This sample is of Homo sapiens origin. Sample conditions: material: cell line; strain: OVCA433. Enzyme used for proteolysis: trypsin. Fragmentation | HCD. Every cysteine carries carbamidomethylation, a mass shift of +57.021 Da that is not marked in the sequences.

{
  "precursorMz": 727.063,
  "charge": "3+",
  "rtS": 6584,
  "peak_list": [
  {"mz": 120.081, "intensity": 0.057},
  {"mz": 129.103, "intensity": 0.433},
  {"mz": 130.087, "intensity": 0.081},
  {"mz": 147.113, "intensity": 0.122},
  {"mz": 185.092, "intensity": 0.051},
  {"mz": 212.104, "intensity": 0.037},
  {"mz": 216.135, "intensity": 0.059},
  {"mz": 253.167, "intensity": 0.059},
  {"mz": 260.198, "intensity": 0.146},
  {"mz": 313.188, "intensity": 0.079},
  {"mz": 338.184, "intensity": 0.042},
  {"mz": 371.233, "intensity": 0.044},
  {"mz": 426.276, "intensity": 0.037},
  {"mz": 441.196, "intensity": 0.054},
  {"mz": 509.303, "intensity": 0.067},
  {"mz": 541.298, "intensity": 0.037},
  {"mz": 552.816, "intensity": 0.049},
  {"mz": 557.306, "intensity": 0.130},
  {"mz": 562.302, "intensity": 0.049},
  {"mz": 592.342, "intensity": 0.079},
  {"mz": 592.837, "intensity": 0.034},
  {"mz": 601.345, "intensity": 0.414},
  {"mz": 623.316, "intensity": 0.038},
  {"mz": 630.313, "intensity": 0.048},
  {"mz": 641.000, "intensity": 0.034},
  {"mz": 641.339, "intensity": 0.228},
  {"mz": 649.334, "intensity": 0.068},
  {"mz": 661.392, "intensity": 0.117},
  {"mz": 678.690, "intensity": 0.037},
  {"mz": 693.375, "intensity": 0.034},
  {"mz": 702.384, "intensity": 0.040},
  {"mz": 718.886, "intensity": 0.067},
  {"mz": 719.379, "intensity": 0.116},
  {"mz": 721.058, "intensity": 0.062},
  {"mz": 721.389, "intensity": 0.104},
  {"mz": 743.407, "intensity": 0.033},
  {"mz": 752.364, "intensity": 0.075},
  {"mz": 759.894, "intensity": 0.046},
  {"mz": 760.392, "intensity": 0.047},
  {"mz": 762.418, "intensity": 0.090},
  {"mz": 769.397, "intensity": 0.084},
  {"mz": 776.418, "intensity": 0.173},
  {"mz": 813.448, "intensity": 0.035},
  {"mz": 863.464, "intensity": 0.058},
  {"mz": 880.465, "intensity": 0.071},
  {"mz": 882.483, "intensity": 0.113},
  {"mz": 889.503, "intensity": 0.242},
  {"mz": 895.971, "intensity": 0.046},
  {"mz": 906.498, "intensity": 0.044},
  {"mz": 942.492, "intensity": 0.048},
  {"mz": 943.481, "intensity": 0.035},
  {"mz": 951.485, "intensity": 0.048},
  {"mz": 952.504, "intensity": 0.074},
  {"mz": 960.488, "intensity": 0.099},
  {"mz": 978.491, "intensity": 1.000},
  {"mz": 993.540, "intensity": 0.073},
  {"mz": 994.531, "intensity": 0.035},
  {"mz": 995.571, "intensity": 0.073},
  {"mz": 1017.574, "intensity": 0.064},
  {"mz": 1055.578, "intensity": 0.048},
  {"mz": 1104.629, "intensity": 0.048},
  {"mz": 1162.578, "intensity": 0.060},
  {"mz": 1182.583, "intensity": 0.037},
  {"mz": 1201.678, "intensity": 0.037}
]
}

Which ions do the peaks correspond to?
147.11 y1 +K | 260.20 y2 +L | 661.39 y6 | 776.42 y7 +D | 889.50 y8 +L | 509.30 y9^2 +K | 1104.63 y10 +S | 552.82 y10^2 | 1201.68 y11 +P | 601.35 y11^2 | 562.30 b4 | 649.33 b5 +S | 762.42 b6 +L | 863.46 b7 +T | 978.49 b8 +D | 1162.58 b10 +PS | 702.38 b12^2 +KL | 759.89 b13^2 +D | 895.97 b16^2 +SGK | 960.49 b17^2 +E | 129.10 y1-18 | 130.09 y1-17 | 371.23 y3-18 | 592.34 y11-18^2 | 592.84 y11-17^2 | 253.17 b2-17 | 693.38 b12-18^2 | 951.49 b17-18^2 | 721.06 prec-18^3 | 721.39 prec-17^3 | 185.09 int(PS) | 216.14 int(SK) | 313.19 int(PSK) | 426.28 int(PSKL) | 541.30 int(PSKLD) | 760.39 b13^2 13C

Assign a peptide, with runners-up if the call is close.
IRYESLTDPSKLDSGKELK
Estimated confidence: 99%

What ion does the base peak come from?
The peak at m/z 978.491 is b8: the first 8 residues (IRYESLTD), charge 1+.

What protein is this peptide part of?
Heat shock protein HSP 90-beta (HSP90AB1, P08238), residues 54 to 72; the same sequence is also encoded elsewhere (other genes: 2).

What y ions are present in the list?
y1, y2, y6, y7, y8, y9, y10 and y11.